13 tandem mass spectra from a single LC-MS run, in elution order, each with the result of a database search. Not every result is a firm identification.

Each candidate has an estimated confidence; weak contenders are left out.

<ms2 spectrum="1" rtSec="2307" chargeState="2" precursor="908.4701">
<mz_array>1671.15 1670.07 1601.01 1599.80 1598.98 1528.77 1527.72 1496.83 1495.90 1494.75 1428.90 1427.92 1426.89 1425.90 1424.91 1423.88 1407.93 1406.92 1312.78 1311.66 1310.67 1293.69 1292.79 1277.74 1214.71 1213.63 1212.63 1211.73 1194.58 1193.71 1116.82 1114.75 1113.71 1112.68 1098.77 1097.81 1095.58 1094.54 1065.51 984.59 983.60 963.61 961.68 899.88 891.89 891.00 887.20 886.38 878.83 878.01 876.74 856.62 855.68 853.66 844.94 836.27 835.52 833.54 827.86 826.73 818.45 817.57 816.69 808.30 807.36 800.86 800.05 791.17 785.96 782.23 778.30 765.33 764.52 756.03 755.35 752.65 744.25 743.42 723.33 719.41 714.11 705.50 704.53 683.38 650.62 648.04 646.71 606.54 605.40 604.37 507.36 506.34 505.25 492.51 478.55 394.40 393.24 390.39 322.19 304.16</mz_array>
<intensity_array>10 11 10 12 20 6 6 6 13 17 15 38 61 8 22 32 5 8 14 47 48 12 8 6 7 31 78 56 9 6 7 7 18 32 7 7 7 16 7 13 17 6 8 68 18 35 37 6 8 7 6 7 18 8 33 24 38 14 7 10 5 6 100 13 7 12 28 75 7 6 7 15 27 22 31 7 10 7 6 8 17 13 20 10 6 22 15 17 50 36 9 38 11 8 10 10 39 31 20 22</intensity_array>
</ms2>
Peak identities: 390.39 (y4), 505.25 (y5), 604.37 (y6), 719.41 (y7), 1112.68 (y10), 1211.73 (y11), 1310.67 (y12), 1423.88 (y13), 1494.75 (y14), 816.69 (y15²⁺), 322.19 (b3), 393.24 (b4), 506.34 (b5), 605.40 (b6), 704.53 (b7), 1097.81 (b10), 1212.63 (b11), 714.11 (b13²⁺), 1527.72 (b14), 764.52 (b14²⁺), 800.05 (b15²⁺), 835.52 (b16²⁺), 1094.54 (y10-H2O), 1193.71 (y11-H2O), 304.16 (b3-H2O), 1293.69 (b12-H2O), 1194.58 (y11-NH3 or b11-H2O), 899.88 (parent-H2O²⁺), 394.40 (b4+i), 507.36 (b5+i), 606.54 (b6+i), 1113.71 (y10+i), 1213.63 (b11+i), 1424.91 (y13+i), 1495.90 (y14+i), 1528.77 (b14+i)
Best hit: AIHAIVVENQDVDTAAK, carrying a sodium ion in place of a proton (+21.982 Da) at an undetermined site - very likely

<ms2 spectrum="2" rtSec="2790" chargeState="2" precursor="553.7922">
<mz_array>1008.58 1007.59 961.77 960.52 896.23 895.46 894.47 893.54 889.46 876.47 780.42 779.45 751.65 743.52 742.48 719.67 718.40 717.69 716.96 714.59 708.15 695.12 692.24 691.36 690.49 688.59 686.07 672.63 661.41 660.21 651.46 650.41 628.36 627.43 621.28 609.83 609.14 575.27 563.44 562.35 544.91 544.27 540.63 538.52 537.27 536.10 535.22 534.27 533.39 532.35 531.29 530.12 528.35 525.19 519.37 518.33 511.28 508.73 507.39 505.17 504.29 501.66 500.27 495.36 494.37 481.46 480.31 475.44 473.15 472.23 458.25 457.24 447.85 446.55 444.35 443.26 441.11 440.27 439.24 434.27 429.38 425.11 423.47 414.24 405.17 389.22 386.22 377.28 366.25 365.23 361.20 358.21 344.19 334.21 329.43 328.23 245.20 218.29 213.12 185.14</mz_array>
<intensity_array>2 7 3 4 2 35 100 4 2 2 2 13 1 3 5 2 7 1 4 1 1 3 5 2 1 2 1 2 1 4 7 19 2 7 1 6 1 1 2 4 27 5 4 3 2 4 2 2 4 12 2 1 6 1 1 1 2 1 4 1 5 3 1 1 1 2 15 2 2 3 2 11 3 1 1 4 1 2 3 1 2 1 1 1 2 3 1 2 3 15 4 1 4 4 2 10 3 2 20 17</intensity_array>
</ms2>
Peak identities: 365.23 (y3), 480.31 (y4), 650.41 (y6), 779.45 (y7), 894.47 (y8), 447.85 (y8²⁺), 1007.59 (y9), 504.29 (y9²⁺), 213.12 (b2), 328.23 (b3), 457.24 (b4), 627.43 (b6), 742.48 (b7), 960.52 (b9), 876.47 (y8-H2O), 439.24 (b4-H2O), 185.14 (a2), 429.38 (a4), 528.35 (a5), 544.91 (parent-H2O²⁺), 366.25 (y3+i), 458.25 (b4+i), 481.46 (y4+i), 628.36 (b6+i), 651.46 (y6+i), 743.52 (b7+i), 780.42 (y7+i), 895.46 (y8+i), 1008.58 (y9+i)
Best hit: VLDQ[+0.9840]VADFAK - near certain
Calculated monoisotopic mass: 1105.5655 Da
Precursor error: +3.9 ppm
Explained intensity: 67%
Bond coverage: 7 of 9
Stretches of unproven order: V5-A6, F8-A9

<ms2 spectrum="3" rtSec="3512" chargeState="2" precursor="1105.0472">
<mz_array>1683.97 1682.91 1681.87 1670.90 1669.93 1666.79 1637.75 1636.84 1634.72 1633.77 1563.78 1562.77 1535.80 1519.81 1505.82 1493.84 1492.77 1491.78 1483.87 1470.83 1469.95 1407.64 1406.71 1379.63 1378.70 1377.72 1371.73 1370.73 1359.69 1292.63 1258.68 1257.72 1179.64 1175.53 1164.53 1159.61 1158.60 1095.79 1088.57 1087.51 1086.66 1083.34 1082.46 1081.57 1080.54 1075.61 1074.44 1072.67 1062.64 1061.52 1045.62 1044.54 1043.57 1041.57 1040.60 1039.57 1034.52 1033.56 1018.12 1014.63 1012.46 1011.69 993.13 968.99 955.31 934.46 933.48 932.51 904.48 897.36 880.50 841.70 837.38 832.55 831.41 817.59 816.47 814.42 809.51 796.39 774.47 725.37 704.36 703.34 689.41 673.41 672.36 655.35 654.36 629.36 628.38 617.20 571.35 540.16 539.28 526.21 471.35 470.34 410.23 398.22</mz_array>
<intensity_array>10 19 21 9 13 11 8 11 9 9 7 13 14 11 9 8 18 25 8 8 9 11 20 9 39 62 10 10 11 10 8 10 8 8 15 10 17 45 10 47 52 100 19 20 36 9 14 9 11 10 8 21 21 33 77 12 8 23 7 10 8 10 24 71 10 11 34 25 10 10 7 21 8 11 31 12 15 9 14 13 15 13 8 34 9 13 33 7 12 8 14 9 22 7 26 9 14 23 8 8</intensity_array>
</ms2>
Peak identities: 539.28 (y5), 654.36 (y6), 725.37 (y7), 796.39 (y8), 933.48 (y9), 1080.54 (y10), 1179.64 (y11), 1377.72 (y13), 1491.78 (y14), 1562.77 (y15), 1633.77 (y16), 831.41 (b9), 1483.87 (b15), 1669.93 (b17), 1359.69 (y13-H2O), 410.23 (b5-H2O), 628.38 (b7-H2O), 814.42 (b9-NH3), 1257.72 (b13-H2O), 689.41 (a8 or y13²⁺), 1011.69 (y20²⁺ or b11-H2O), 1095.79 (parent-H2O²⁺), 540.16 (y5+i), 832.55 (b9+i), 934.46 (y9+i), 1081.57 (y10+i), 1378.70 (y13+i), 1492.77 (y14+i), 1563.78 (y15+i), 1634.72 (y16+i), 1670.90 (b17+i)
Best hit: SVLGAFAANPTVFHAADGSGYR picked at isotope +1 - very likely
Calculated monoisotopic mass: 2207.0760 Da
Explained intensity: 31%
Bond coverage: 11 of 21
Stretches of unproven order: S1-F6, P10-T11, G18-R22

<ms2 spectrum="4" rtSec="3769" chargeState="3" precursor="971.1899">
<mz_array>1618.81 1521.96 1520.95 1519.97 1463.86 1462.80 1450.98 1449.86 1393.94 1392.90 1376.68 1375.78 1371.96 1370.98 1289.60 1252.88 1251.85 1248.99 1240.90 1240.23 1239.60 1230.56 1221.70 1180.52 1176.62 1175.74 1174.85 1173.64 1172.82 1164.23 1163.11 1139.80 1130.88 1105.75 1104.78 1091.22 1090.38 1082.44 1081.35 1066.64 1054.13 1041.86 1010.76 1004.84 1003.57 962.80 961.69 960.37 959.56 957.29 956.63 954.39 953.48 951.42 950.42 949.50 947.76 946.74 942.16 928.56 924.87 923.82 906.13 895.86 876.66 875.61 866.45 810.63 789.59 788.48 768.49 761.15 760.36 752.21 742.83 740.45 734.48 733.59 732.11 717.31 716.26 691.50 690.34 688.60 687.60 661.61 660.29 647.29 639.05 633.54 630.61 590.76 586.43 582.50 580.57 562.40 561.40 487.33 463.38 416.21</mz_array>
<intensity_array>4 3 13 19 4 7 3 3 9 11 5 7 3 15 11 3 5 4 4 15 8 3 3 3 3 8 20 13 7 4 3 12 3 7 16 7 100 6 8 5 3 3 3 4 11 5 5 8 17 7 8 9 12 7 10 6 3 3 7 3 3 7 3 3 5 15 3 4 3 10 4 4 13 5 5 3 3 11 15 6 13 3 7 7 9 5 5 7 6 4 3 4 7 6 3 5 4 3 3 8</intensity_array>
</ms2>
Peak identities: 586.43 (y5), 687.60 (y6), 788.48 (y7), 875.61 (y8), 1003.57 (y9), 1104.78 (y10), 1251.85 (y11), 732.11 (y13²⁺), 1519.97 (y14), 923.82 (y17²⁺), 1041.86 (y19²⁺), 1090.38 (y20²⁺), 1139.80 (y21²⁺), 1289.60 (y24²⁺), 1370.98 (y25²⁺), 733.59 (b6), 1066.64 (b9), 1392.90 (b12), 1449.86 (b13), 1248.99 (b23²⁺), 1081.35 (y20-H2O²⁺), 760.36 (y21³⁺ or y14²⁺), 1239.60 (y23²⁺ or b23-H2O²⁺), 734.48 (b6+i), 789.59 (y7+i), 876.66 (y8+i), 1105.75 (y10+i), 1252.88 (y11+i), 1393.94 (b12+i), 1450.98 (b13+i), 1520.95 (y14+i)
Best hit: [+43.0058]-KYVEAVPHVNLVGPNFTQSTTGIIQR - very likely
Calculated monoisotopic mass: 2910.5352 Da
Precursor error: +4.4 ppm
Explained intensity: 48%
Bond coverage: 16 of 25
Protein: Porin (BAE27_10555, A0A1E7YSB3)
Stretches of unproven order: V3-A5, H8-V9, N10-V12, P14-N15, G22-I23, I24-R26

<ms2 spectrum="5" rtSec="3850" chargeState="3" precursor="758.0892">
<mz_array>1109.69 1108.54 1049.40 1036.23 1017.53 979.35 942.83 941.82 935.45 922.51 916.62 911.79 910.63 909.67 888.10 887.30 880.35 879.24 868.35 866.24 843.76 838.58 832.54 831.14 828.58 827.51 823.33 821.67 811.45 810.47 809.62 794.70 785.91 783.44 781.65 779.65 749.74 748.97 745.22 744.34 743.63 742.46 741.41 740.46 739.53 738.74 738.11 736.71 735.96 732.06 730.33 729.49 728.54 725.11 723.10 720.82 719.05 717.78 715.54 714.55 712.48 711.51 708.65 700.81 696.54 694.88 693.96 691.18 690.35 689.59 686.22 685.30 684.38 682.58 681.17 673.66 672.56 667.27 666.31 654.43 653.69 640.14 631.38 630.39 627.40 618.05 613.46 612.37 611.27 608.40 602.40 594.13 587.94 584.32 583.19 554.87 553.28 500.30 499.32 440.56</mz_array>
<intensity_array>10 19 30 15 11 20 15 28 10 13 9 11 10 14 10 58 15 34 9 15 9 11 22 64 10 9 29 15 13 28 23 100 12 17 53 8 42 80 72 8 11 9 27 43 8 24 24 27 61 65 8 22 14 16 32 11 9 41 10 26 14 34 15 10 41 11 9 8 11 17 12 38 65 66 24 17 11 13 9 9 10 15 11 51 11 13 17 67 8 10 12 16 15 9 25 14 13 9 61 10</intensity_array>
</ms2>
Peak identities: 499.32 (y4), 627.40 (y5), 684.38 (y6), 783.44 (y7), 618.05 (y11²⁺), 682.58 (y12²⁺), 717.78 (y13²⁺), 1036.23 (y19²⁺), 654.43 (b6), 838.58 (b8), 909.67 (b9), 745.22 (b14²⁺), 887.30 (b17²⁺), 500.30 (y4+i)
Best hit: NSILLLLAAQ[+0.9840]HADQVGQPQVR - toss-up; or NSILLLLAAQHADQ[+0.9840]VGQPQVR - toss-up
Protein: Flagellar protein FliL (BAE30_15030, A0A1E7YSC2)

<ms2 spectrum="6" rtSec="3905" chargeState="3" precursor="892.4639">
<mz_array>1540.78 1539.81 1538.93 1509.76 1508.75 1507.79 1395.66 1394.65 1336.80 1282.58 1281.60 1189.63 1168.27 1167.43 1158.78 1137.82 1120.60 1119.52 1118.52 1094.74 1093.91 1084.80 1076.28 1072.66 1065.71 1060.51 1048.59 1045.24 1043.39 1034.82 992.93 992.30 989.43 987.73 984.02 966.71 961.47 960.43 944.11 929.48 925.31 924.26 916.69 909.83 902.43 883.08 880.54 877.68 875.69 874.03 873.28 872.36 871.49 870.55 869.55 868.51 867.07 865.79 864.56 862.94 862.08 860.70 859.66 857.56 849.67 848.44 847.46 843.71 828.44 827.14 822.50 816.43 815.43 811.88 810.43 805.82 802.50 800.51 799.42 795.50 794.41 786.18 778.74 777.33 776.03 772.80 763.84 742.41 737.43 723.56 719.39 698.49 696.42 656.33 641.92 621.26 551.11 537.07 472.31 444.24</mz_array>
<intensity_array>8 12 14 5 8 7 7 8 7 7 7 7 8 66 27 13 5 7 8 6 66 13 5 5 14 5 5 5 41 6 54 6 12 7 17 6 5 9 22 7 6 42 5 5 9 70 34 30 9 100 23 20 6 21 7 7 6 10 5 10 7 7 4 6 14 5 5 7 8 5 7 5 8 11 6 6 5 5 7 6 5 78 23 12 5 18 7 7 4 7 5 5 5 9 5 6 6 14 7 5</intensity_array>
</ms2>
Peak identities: no ion series assigned
Best hit: no peptide assigned

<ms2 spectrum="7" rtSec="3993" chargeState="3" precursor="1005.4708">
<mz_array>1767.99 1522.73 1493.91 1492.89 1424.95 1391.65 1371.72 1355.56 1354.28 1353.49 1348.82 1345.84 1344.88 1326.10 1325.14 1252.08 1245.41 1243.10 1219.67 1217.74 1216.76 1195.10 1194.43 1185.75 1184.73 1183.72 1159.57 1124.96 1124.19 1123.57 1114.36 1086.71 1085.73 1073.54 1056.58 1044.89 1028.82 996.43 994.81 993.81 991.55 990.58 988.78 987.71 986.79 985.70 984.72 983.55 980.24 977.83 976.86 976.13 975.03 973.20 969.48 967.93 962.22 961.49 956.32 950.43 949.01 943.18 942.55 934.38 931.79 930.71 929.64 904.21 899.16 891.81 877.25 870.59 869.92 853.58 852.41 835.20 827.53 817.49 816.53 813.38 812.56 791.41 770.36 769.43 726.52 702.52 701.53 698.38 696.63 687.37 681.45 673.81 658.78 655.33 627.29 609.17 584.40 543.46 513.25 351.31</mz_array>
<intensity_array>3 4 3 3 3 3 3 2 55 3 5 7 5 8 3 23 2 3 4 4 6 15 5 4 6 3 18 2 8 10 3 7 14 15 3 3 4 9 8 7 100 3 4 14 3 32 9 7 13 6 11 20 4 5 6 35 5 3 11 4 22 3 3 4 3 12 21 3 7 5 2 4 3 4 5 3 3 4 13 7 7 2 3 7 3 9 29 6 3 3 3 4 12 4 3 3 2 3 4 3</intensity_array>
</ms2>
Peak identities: 701.53 (y6), 816.53 (y7), 929.64 (y8), 1028.82 (y9), 1085.73 (y10), 1216.76 (y11), 1345.84 (y12), 1492.89 (y13), 812.56 (y14²⁺), 980.24 (y17²⁺), 1123.57 (y20²⁺), 1252.08 (y23²⁺), 967.93 (y27³⁺), 513.25 (b5), 627.29 (b6), 698.38 (b7), 769.43 (b8), 1056.58 (b11), 1219.67 (b12), 1391.65 (b14), 1522.73 (b15), 852.41 (b9-H2O), 956.32 (b18-H2O²⁺), 702.52 (y6+i), 770.36 (b8+i), 817.49 (y7+i), 853.58 (b9-H2O+i), 930.71 (y8+i), 1086.71 (y10+i), 1217.74 (y11+i), 1493.91 (y13+i)
Best hit: [+43.0058]-AGHGFNAATGEYGDMFEMGVIDPTKVTR - likely

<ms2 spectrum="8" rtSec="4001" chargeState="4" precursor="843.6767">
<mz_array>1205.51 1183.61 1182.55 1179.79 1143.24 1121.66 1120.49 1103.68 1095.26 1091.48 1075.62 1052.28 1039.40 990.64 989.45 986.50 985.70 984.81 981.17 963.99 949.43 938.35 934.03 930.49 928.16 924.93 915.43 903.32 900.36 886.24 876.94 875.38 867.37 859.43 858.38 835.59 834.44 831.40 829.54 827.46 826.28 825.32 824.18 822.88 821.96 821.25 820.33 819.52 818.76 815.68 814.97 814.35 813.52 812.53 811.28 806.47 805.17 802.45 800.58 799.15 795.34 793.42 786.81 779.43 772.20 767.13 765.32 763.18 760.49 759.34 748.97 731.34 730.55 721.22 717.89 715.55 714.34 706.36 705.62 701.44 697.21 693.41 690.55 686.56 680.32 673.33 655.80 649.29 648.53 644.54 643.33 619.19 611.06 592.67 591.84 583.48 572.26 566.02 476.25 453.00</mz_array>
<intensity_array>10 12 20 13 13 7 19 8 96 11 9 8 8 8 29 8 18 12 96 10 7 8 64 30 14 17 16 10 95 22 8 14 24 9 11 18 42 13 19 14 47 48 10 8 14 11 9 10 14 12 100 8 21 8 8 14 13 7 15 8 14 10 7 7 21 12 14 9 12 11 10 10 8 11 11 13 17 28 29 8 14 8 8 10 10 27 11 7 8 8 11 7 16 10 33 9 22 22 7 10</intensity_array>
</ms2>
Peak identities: 572.26 (y5), 673.33 (y6), 1182.55 (y11), 765.32 (b16²⁺), 858.38 (b17²⁺), 915.43 (b19²⁺), 981.17 (b20²⁺), 1095.26 (b22²⁺), 900.36 (b27³⁺), 934.03 (b28³⁺), 591.84 (b18³⁺ or y11²⁺), 1183.61 (y11+i)
Best hit: ALSTVSHAIEHGVAGVWGGMPMPAQNVTPEQAK picked at isotope +1 - very likely
Calculated monoisotopic mass: 3369.6598 Da
Explained intensity: 28%
Bond coverage: 7 of 32
Protein: Cytochrome C biogenesis protein CcsA (BAE27_13670, A0A1E7YJL6)
Stretches of unproven order: A1-V16, P21-M22, P23-V27, P29-K33

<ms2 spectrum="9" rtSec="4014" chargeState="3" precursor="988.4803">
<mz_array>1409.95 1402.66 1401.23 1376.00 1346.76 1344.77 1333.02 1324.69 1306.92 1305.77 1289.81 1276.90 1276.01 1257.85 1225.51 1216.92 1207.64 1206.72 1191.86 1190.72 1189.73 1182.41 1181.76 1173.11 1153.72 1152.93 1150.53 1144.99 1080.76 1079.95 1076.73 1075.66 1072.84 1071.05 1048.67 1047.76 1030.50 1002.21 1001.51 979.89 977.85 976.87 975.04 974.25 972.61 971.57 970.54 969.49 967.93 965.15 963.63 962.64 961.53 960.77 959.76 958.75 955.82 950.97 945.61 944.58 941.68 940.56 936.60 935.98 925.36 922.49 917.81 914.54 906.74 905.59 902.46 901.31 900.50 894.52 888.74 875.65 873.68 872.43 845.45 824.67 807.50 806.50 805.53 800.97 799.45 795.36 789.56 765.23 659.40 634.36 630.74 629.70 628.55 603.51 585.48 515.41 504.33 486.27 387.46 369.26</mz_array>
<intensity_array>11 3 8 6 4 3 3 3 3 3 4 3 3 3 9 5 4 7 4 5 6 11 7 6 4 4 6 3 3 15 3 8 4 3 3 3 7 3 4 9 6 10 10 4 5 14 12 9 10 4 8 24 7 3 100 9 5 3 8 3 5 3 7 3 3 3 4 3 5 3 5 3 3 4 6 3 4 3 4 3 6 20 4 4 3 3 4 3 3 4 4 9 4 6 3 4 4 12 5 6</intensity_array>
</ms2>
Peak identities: 634.36 (y6), 806.50 (y8), 905.59 (y9), 962.64 (y10), 1075.66 (y11), 1189.73 (y12), 1225.51 (y24²⁺), 515.41 (b5), 659.40 (b7), 1289.81 (b13), 1402.66 (b14), 1079.95 (b21²⁺), 807.50 (y8+i), 963.63 (y10+i), 1076.73 (y11+i), 1190.72 (y12+i)
Best hit: ADTNLSGPGYANQIDAWNLGVN[+0.9840]GGLM[+15.9949]GIK - very likely
Calculated monoisotopic mass: 2962.4131 Da
Precursor error: +2.0 ppm
Explained intensity: 19%
Bond coverage: 10 of 28
Protein: Porin (BAE27_08655, A0A1E7YM41)
Stretches of unproven order: A1-L5, S6-G7, P8-Q13, D15-W17, N22-G23, G24-K29

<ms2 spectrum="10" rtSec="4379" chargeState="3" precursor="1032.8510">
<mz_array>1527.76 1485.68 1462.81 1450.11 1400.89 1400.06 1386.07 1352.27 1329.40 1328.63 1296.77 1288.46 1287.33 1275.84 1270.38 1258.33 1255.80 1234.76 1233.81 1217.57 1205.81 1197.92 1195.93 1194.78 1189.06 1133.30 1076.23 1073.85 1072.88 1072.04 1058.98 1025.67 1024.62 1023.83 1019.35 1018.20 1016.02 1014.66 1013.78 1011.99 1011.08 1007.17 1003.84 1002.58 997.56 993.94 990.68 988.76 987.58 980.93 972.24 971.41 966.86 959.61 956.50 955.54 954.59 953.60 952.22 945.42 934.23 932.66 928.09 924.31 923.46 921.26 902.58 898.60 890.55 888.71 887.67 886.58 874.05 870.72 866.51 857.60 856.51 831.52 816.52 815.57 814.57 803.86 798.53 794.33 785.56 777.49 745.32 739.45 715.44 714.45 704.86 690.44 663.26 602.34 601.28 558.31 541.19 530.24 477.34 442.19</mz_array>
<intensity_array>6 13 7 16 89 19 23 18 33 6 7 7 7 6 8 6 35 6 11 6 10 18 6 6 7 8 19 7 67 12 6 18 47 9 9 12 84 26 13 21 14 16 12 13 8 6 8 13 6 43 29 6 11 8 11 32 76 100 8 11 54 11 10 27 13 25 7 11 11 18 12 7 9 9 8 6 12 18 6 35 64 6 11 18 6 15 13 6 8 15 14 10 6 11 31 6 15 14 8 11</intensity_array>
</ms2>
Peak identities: 558.31 (y4), 856.51 (y7), 953.60 (y8), 477.34 (y8²⁺), 1024.62 (y9), 1194.78 (y11), 990.68 (y17²⁺), 1205.81 (y21²⁺), 1287.33 (y22²⁺), 1400.06 (y24²⁺), 934.23 (y24³⁺), 887.67 (b15²⁺), 952.22 (b16²⁺), 980.93 (b17²⁺), 1072.88 (b19²⁺), 1270.38 (b23²⁺), 541.19 (y4-NH3), 857.60 (y7+i), 954.59 (y8+i), 1025.67 (y9+i)
Best hit: IALPEYSN[+0.9840]EVWHGYIEGLAPGQLYGYR - toss-up; or IALPEYSNEVWHGYIEGLAPGQLYGYR picked at isotope +1 - long shot

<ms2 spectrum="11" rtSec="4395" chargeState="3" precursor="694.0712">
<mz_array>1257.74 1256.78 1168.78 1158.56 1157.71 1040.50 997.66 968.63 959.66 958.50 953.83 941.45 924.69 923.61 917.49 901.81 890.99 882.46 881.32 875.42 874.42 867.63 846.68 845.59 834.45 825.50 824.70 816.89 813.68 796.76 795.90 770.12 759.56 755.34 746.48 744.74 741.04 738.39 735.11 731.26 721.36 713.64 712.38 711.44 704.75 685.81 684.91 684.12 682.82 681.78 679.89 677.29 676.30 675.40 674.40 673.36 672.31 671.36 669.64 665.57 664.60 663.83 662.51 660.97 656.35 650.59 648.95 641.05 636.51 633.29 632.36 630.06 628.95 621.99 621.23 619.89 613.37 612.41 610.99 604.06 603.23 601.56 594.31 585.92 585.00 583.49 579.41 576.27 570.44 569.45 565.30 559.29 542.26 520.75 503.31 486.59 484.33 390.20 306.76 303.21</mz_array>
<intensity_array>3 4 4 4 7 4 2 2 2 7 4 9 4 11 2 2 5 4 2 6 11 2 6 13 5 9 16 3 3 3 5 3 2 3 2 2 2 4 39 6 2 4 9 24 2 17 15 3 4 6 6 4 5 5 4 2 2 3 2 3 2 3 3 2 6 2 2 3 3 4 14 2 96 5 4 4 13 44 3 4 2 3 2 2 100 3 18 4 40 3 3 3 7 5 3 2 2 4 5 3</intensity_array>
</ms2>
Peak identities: 612.41 (y6), 711.44 (y7), 824.70 (y8), 923.61 (y9), 968.63 (y19²⁺), 874.42 (b8), 1157.71 (b11), 579.41 (b11²⁺), 628.95 (b12²⁺), 685.81 (b13²⁺), 735.11 (b14²⁺), 570.44 (b11-H2O²⁺), 613.37 (y6+i), 712.38 (y7+i), 875.42 (b8+i), 924.69 (y9+i), 1158.56 (b11+i)
Best hit: [+43.0058]-TGHLPPLDPSVVIVPAGIVR - long shot

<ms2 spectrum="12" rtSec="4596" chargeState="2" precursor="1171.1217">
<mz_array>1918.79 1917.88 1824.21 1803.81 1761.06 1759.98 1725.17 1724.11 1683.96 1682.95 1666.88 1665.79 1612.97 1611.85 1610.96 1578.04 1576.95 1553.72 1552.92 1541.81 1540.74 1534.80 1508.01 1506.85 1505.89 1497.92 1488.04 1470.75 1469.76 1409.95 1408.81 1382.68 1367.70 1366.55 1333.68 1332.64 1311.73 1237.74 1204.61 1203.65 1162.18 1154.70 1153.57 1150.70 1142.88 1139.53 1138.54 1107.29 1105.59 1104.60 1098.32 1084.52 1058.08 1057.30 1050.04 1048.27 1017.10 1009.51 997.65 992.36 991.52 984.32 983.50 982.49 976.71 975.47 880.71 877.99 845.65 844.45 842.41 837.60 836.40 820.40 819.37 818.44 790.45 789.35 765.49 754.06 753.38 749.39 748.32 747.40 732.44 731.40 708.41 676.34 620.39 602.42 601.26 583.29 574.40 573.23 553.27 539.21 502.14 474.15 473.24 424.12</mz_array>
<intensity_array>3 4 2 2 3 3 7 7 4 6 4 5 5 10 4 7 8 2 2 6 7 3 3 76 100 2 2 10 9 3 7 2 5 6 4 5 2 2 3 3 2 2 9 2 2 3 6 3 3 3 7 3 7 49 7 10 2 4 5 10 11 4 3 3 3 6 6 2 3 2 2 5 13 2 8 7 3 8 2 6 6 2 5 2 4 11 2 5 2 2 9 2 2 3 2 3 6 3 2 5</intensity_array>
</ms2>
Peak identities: 731.40 (y6), 844.45 (y7), 1311.73 (y11), 1408.81 (y12), 1505.89 (y13), 1576.95 (y14), 1724.11 (y15), 765.49 (b6), 836.40 (b7), 1610.96 (b14), 502.14 (b4-NH3), 601.26 (b5-NH3), 747.40 (b6-H2O), 748.32 (b6-NH3), 818.44 (b7-H2O), 819.37 (b7-NH3), 1469.76 (a13), 602.42 (b5-NH3+i), 732.44 (y6+i), 749.39 (b6-NH3+i), 820.40 (b7-NH3+i), 837.60 (b7+i), 1409.95 (y12+i), 1506.85 (y13+i), 1578.04 (y14+i), 1725.17 (y15+i)
Best hit: QQDFVFAPPPQQ[+0.9840]LLPVTTWK - likely; or QQDFVFAPPPQ[+0.9840]QLLPVTTWK - long shot
Protein: Cytochrome P460 domain-containing protein (BAE27_11125, A0A1E7YLE3)

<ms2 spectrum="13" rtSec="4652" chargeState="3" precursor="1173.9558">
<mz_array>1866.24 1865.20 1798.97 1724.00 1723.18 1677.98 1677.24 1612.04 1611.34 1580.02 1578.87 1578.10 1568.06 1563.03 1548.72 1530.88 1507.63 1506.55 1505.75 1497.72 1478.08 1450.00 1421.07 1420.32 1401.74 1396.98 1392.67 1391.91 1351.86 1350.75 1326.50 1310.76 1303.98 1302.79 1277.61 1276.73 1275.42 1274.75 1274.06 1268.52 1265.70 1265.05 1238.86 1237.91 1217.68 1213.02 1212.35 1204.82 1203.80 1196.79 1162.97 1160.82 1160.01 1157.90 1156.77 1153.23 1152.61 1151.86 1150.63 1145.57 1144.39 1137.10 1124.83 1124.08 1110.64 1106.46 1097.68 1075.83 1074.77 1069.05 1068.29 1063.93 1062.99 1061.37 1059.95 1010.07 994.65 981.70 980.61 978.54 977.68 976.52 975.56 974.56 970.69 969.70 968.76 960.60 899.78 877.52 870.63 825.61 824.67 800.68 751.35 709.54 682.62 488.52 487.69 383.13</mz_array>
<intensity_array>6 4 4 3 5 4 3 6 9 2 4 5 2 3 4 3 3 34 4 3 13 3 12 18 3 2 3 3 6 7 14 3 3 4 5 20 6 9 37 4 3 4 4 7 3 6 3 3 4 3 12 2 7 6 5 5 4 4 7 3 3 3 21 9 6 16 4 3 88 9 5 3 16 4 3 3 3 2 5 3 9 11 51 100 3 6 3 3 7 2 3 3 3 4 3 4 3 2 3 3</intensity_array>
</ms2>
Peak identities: 877.52 (y9), 974.56 (y10), 1302.79 (y13), 1401.74 (y14), 1062.99 (y21²⁺), 1106.46 (y22²⁺), 1162.97 (y23²⁺), 1212.35 (y24²⁺), 1276.73 (y25²⁺), 1326.50 (y26²⁺), 1391.91 (y27²⁺), 1420.32 (y28²⁺), 1505.75 (y30²⁺), 1196.79 (b12), 1274.06 (b25²⁺), 975.56 (y10+i), 1303.98 (y13+i)
Best hit: LGEPLGNGMVQ[+0.9840]VLSGLRPGEIVVNDPPAGIGSGYR - likely

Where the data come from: Material from Acidithiobacillus caldus was analysed. The sample: strain: DSM 8584; genome: GCF_000175575.2; setting: axenic continuous culture, 38 °C; medium: Mackintosh basal salt medium with 5 mM potassium tetrathionate, pH 2.0. The proteins underwent trypsin digestion. Mass spectrometer LTQ Orbitrap Elite, fragmentation CID. Low-resolution MS/MS; allow 0.5 m/z on fragment masses.